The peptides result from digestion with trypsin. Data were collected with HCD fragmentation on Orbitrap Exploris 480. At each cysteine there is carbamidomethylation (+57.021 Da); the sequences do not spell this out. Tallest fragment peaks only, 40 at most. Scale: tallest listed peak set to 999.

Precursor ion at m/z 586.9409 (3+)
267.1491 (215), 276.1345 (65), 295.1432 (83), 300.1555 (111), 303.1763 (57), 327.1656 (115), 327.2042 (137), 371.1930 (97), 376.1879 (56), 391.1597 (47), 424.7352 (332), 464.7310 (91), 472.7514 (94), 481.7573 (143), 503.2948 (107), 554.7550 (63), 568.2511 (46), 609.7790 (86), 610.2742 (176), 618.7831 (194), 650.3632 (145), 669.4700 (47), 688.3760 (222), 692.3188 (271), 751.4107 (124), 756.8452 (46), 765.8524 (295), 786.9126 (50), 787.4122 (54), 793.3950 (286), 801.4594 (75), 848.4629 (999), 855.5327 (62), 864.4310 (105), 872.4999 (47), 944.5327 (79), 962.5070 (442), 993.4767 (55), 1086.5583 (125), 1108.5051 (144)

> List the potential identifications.
DIFFQDEAPKGHGSGPG
Est. probability: 0.99

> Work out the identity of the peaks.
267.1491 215 ?
276.1345 65 ?
295.1432 83 ?
300.1555 111 ?
303.1763 57 ?
327.1656 115 ?
327.2042 137 ?
371.1930 97 ?
376.1879 56 b3+
391.1597 47 internal FQD
424.7352 332 ?
464.7310 91 ?
472.7514 94 ?
481.7573 143 ?
503.2948 107 ?
554.7550 63 y12++
568.2511 46 y7+
609.7790 86 y13-H2O++
610.2742 176 y13-NH3++
618.7831 194 y13++
650.3632 145 ?
669.4700 47 ?
688.3760 222 ?
692.3188 271 y14++
751.4107 124 ?
756.8452 46 b14-NH3++
765.8524 295 y15++
786.9126 50 ?
787.4122 54 ?
793.3950 286 y9+
801.4594 75 ?
848.4629 999 ?
855.5327 62 ?
864.4310 105 y10+
872.4999 47 ?
944.5327 79 ?
962.5070 442 ?
993.4767 55 y11+
1086.5583 125 ?
1108.5051 144 y12+
Likely interfering peptide: VLNPTFTVQR, charge 2, m/z 587.83; its peaks: y2+ 303.18, b3+ 327.20, y4+ 503.29, y5+ 650.36, y6+ 751.41, y7+ 848.46, y8+ 962.51